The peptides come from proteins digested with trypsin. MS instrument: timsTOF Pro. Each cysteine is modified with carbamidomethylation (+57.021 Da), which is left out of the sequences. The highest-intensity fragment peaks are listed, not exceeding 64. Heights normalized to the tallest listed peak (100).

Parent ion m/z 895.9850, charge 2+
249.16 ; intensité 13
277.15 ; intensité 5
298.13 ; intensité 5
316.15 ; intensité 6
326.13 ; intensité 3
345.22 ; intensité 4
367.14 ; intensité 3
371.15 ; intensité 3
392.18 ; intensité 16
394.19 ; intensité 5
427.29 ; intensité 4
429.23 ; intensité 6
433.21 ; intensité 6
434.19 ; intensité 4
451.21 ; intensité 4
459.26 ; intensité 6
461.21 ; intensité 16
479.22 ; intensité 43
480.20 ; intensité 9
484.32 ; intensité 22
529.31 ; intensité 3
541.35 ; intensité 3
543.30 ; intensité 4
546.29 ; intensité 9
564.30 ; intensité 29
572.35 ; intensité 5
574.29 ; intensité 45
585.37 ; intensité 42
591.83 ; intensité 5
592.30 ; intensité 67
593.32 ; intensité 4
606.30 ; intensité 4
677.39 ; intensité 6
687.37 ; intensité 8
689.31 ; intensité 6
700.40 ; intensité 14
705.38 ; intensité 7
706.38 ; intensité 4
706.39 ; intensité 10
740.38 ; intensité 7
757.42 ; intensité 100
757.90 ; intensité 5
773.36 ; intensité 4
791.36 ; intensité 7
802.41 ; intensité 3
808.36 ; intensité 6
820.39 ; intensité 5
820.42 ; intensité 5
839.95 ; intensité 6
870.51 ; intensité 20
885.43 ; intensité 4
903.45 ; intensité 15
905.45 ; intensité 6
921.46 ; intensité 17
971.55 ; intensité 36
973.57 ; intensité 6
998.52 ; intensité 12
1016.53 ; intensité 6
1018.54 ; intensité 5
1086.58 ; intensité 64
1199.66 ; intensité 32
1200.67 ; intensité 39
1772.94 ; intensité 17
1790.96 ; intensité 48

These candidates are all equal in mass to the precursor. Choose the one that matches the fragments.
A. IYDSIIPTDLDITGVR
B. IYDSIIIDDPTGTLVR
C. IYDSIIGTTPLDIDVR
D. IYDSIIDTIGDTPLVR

Candidate D. b and y ions matched in the spectrum: 9 for A, 9 for B, 9 for C and 16 for D.

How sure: very high
Explained peaks:
  757.42 y7
  592.30 b5
  1086.58 y10
  574.29 b5-H2O
  479.22 b4
  585.37 y5
  1200.67 y11 M+1
  971.55 y9
  1199.66 y11
  564.30 a5
  484.32 y4
  870.51 y8
  921.46 b8
  392.18 b3
  461.21 b4-H2O
  903.45 b8-H2O
  700.40 y6
  249.16 a2
  687.37 b6-H2O
  705.38 b6
  740.38 y7-NH3
  677.39 a6
  1016.53 b9-H2O
  429.23 int. DSII
  757.90 y14(2+)
  591.83 y11-NH3(2+)
  277.15 b2
  820.42 b7
  451.21 a4
  371.15 int. GDTP
  802.41 b7-H2O